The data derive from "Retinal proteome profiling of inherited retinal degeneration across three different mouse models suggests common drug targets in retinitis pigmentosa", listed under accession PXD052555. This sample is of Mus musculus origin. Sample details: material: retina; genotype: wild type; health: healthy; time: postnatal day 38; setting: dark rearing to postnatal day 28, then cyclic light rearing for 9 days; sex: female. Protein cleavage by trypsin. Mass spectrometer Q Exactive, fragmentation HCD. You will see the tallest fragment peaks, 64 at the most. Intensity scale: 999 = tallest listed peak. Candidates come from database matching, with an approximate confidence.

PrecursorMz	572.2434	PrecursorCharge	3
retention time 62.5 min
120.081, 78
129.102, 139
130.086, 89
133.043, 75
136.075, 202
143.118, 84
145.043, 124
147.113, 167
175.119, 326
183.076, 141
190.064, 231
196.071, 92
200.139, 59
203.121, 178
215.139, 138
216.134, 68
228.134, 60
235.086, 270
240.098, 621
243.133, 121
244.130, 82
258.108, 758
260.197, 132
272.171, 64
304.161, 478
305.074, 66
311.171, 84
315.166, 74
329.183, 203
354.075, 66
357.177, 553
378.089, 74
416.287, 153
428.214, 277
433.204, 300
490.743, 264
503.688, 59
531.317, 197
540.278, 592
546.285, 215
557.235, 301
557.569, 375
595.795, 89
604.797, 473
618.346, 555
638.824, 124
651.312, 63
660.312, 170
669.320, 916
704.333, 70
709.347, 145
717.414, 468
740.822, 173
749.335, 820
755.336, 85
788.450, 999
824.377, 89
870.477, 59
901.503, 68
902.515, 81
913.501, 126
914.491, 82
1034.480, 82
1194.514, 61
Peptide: (cam)-C(cam)C(cam)EEVRDYIEER
Probability: 90%
Other contenders: none found
Molecular formula: C68H107N21O27S2
Share of listed intensity explained: 39%
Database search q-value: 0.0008
Species: Mus musculus
Annotation:
| m/z | ion |
|---|---|
| 133.04 | imm C(cam) |
| 136.08 | imm Y |
| 175.12 | y1+ |
| 190.06 | a1+ |
| 304.16 | y2+ |
| 378.09 | b2+ |
| 433.20 | y3+ |
| 490.74 | y7++ |
| 503.69 | b7++ |
| 540.28 | y8++ |
| 546.29 | y4+ |
| 595.80 | y9-H2O++ |
| 604.80 | y9++ |
| 660.31 | y10-H2O++ |
| 669.32 | y10++ |
| 709.35 | y5+ |
| 740.82 | y11-NH3++ |
| 749.34 | y11++ |
| 824.38 | y6+ |